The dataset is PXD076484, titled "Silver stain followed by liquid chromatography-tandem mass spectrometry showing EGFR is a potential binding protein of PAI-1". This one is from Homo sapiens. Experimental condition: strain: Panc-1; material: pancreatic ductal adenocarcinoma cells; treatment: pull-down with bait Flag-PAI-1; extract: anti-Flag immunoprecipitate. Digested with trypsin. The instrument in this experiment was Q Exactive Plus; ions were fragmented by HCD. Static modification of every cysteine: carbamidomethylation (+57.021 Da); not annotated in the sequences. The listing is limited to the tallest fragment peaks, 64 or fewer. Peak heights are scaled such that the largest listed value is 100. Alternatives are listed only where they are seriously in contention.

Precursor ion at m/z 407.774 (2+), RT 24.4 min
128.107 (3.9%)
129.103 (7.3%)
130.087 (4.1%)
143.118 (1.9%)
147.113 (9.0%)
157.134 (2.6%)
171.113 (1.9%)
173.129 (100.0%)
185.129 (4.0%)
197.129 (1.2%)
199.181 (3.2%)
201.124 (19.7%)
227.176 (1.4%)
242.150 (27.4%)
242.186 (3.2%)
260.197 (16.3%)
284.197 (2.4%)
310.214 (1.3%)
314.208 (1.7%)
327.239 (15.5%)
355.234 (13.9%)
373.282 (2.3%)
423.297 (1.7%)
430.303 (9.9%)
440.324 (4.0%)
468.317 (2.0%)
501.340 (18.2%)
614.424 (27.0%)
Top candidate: SLLAGLLK - high
Modifications: none; Molecular formula: C38H71N9O10; Theoretical neutral mass: 813.5324 Da; Matched intensity: 90%; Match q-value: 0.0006; Species: Homo sapiens; Observed mass: 813.533 Da; Order taken from the database: S1-L2
Ions assigned:
128.107 (3.9%) ?
129.103 (7.3%) y(1)-H2O
130.087 (4.1%) y(1)-NH3
143.118 (1.9%) internal GL-CO
147.113 (9.0%) y(1)
157.134 (2.6%) internal LA-CO
171.113 (1.9%) internal GL
173.129 (100.0%) a(2)
185.129 (4.0%) internal LA
197.129 (1.2%) ?
199.181 (3.2%) internal LL-CO
201.124 (19.7%) b(2)
227.176 (1.4%) internal LL
242.150 (27.4%) internal LAG
242.186 (3.2%) y(2)-H2O
260.197 (16.3%) y(2)
284.197 (2.4%) internal GLL
310.214 (1.3%) ?
314.208 (1.7%) b(3)
327.239 (15.5%) ?
355.234 (13.9%) internal LLAG
373.282 (2.3%) y(3)
423.297 (1.7%) ?
430.303 (9.9%) y(4)
440.324 (4.0%) ?
468.317 (2.0%) ?
501.340 (18.2%) y(5)
614.424 (27.0%) y(6)